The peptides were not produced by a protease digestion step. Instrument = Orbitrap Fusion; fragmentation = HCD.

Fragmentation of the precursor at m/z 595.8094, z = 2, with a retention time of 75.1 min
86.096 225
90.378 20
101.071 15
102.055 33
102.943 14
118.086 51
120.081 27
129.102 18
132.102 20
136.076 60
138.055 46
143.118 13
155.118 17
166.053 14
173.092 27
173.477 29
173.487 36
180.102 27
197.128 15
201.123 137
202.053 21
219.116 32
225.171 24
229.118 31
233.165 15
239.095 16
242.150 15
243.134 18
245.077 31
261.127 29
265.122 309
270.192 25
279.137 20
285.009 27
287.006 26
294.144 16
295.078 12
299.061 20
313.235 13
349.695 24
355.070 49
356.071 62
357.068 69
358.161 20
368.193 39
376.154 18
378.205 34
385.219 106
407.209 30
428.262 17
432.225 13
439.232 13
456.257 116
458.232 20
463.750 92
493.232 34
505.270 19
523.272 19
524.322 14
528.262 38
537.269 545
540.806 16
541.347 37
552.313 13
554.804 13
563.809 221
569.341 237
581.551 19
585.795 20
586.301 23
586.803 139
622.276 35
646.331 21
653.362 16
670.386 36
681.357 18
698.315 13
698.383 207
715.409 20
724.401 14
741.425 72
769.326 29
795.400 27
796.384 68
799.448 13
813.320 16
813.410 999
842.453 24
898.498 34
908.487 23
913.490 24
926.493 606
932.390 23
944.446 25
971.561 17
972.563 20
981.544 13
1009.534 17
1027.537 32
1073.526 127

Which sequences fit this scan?
1. RLDAIEDLM(+15.99)V - 99%

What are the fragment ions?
{"b7": 813.41, "b8": 926.49, "b9^2": 537.27, "y2": 265.12, "b5": 569.34, "immonium L/I": 86.10, "precursor-CH4SO^2": 563.81, "b6": 698.38, "precursor-H2O^2": 586.80, "y2-CH4SO": 201.12, "b9": 1073.53, "b4": 456.26, "b3": 385.22, "b8^2": 463.75, "b7-NH3": 796.38, "y1": 118.09, "b3-NH3": 368.19, "b9-H2O^2": 528.26, "a5": 541.35, "a6": 670.39, "y5": 622.28, "y4": 493.23, "a8": 898.50, "y3": 378.21, "immonium E": 102.06, "internal-LD": 229.12, "internal-ED": 245.08, "b7^2": 407.21, "internal-LM(+15.99)": 261.13, "b7-H2O": 795.40, "b2": 270.19, "b6^2": 349.70, "b8-H2O": 908.49, "internal-IED": 358.16, "internal-DLM(+15.99)": 376.15, "internal-IE": 243.13, "b6-NH3": 681.36, "a4": 428.26, "b9-CH4SO": 1009.53, "b4-NH3": 439.23, "b5-NH3": 552.31}

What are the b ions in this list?
b2, b3, b4, b5, b6, b7, b8 and b9.